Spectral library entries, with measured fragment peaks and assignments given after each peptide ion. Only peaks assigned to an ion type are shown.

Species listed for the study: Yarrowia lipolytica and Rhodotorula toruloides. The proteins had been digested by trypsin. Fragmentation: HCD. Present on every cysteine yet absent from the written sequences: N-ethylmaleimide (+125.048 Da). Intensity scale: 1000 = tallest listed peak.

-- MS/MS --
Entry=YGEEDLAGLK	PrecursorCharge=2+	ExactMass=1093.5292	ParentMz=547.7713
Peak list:
129.102,54 [y(1)-H2O]
130.086,41 [y(1)-NH3]
136.075,1000 [imm. Y]
147.112,96 [y(1)]
159.077,22 [int. GE-CO]
187.070,20 [int. GE]
193.097,115 [a(2)]
221.092,320 [b(2)]
260.197,23 [y(2)]
316.115,19 [int. GEE]
317.218,138 [y(3)]
322.139,24 [a(3)]
350.135,84 [b(3)]
388.255,97 [y(4)]
429.214,32 [y(8)-NH3²⁺]
479.178,22 [b(4)]
501.339,91 [y(5)]
538.764,65 [parent-H2O²⁺]
539.259,28 [parent-NH3²⁺]
594.203,20 [b(5)]
616.366,188 [y(6)]
727.400,25 [y(7)-H2O]
745.408,322 [y(7)]
856.438,43 [y(8)-H2O]
874.449,403 [y(8)]
913.461,52 [y(9)-H2O]
931.470,952 [y(9)]
Chance of being right: 0.99

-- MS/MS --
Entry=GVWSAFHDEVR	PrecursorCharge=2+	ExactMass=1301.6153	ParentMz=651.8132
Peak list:
110.070,29 [imm. H]
120.080,61 [imm. F]
129.101,184 [a(2)]
157.097,39 [b(2)]
159.078,44 [int. SA]
159.091,635 [imm. W]
175.118,115 [y(1)]
274.118,61 [int. WS]
274.186,261 [y(2)]
328.165,35 [y(5)²⁺]
343.175,126 [b(3)]
401.695,47 [y(6)²⁺]
403.228,86 [y(3)]
430.209,54 [b(4)]
437.212,67 [y(7)²⁺]
480.728,193 [y(8)²⁺]
483.238,64 [b(5)-H2O]
501.241,55 [b(5)]
518.255,203 [y(4)]
564.757,97 [b(10)²⁺]
565.256,186 [y(9)-NH3²⁺]
573.769,1000 [y(9)²⁺]
623.312,38 [y(10)²⁺]
655.314,396 [y(5)]
802.383,526 [y(6)]
873.417,376 [y(7)]
900.403,44 [b(8)]
960.451,713 [y(8)]
1029.442,134 [b(9)]
1128.518,42 [b(10)]
1146.532,309 [y(9)]
Chance of being right: 0.99

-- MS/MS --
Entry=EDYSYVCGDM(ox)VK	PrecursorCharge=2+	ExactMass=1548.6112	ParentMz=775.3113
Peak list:
136.074,829 [imm. Y]
147.111,56 [y(1)]
223.106,147 [int. YS-CO]
227.064,111 [b(2)-H2O]
233.090,98 [int. YS-H2O]
245.075,352 [b(2)]
246.179,62 [y(2)]
251.100,135 [int. YS]
390.128,115 [b(3)-H2O]
393.215,70 [y(3)]
401.108,56 [int. CGD]
408.137,141 [b(3)]
477.158,299 [b(4)-H2O]
495.170,66 [b(4)]
501.262,107 [y(5)-CH4SO]
508.239,49 [y(4)]
565.263,240 [y(5)]
640.220,87 [b(5)-H2O]
729.321,359 [y(6)-CH4SO]
793.316,970 [y(6)]
828.388,342 [y(7)-CH4SO]
892.384,1000 [y(7)]
991.448,216 [y(8)-CH4SO]
1055.447,698 [y(8)]
1078.480,256 [y(9)-CH4SO]
1142.477,499 [y(9)]
1305.532,150 [y(10)]
Chance of being right: 0.99